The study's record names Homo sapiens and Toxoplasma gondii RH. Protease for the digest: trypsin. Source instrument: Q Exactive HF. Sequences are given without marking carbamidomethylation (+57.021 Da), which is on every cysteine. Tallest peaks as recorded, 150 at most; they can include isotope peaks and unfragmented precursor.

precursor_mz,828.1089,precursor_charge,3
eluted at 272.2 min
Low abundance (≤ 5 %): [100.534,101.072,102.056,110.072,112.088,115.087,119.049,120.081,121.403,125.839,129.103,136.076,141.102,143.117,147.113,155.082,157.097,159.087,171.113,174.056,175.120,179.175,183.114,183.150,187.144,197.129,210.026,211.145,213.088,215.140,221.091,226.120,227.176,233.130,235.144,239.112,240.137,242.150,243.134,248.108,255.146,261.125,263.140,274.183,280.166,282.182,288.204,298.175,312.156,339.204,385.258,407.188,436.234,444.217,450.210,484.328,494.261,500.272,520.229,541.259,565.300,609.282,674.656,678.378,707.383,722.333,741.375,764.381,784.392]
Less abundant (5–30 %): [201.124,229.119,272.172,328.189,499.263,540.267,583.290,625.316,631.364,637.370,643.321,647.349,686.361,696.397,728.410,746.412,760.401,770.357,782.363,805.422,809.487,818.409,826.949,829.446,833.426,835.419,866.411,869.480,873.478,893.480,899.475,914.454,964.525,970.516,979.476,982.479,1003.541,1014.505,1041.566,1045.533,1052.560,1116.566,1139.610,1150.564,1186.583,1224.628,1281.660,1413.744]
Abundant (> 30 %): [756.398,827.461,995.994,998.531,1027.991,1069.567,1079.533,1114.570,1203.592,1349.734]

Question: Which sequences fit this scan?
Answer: RLNDGSLLEAPLSNELEM[Oxidation]VIPR 0.99

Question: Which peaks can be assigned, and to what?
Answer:
mz,ion
102.056,imm E
112.088,imm R-NH3
175.120,y1
183.114,internal-SL-H2O
183.150,internal-PL-CO
201.124,internal-SL
211.145,internal-PL
215.140,internal-LE-CO
227.176,internal-LL
243.134,internal-LE
255.146,y2-NH3
272.172,y2
280.166,internal-PLS-H2O
282.182,internal-APL
298.175,internal-PLS
385.258,y3
484.328,y4
499.263,b4
541.259,internal-PLSNE
625.316,b6-H2O
631.364,y5
643.321,b6
707.383,y12^2
728.410,a7
756.398,b7
760.401,y6
805.422,b15^2
809.487,y7-CH4SO
869.480,b8
873.478,y7
998.531,b9
1041.566,a10
1052.560,b10-NH3
1069.567,b10
1116.566,y9
1139.610,y10-CH4SO
1186.583,y10-NH3
1203.592,y10
1349.734,b13-NH3
1413.744,y12

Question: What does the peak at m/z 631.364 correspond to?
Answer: m/z 631.364: y5, the last 5 residues (MVIPR), charge 1+.